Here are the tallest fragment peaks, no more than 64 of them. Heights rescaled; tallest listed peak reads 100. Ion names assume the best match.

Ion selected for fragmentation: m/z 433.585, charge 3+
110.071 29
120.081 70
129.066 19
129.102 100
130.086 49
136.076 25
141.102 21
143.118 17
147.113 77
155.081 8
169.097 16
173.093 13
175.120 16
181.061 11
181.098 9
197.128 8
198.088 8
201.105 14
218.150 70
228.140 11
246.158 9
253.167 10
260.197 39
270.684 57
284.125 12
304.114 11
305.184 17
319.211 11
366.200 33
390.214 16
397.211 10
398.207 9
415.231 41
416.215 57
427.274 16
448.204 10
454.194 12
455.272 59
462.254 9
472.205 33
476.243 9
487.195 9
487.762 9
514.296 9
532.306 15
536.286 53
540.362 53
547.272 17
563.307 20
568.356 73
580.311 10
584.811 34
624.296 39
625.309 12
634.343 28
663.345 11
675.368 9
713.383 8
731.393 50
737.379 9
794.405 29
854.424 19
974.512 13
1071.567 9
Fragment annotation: 147.113 (y1 +K); 260.197 (y2 +I); 462.254 (y4 +SD); 563.307 (y5 +T); 634.343 (y6 +A); 731.393 (y7 +P); 366.200 (y7++); 455.272 (b4); 228.140 (b4++); 568.356 (b5 +L); 129.102 (y1-H2O); 130.086 (y1-NH3); 713.383 (y7-H2O); 253.167 (b2-NH3); 427.274 (a4); 540.362 (a5); 304.114 (int(TSD)); 472.205 (int(PATSD))
Best hit: IRQGLPATSDIK
Posterior probability: 99%
Formula: C56H99N17O18; Share of listed intensity explained: 42%; Bonds covered: 7 of 11; Precursor neutral mass: 1297.733 Da
Further peaks fit a co-eluting peptide: MPPGEIKVDDAK, charge 3, m/z 433.89; its peaks: 218.150 (y2); 448.204 (y4); 547.272 (y5); 675.368 (y6); 974.512 (y9); 1071.567 (y10)

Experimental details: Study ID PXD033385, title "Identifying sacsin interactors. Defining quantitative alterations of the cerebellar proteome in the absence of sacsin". Species listed for the study: Homo sapiens and Mus musculus. Recorded for this sample: strain: C57BL/6; material: cerebellum; genotype: wild type; extract: whole tissue lysate (8 M urea); method: Orbitrap Exploris 480. Enzymatic digestion was performed using trypsin. Dissociation method: HCD.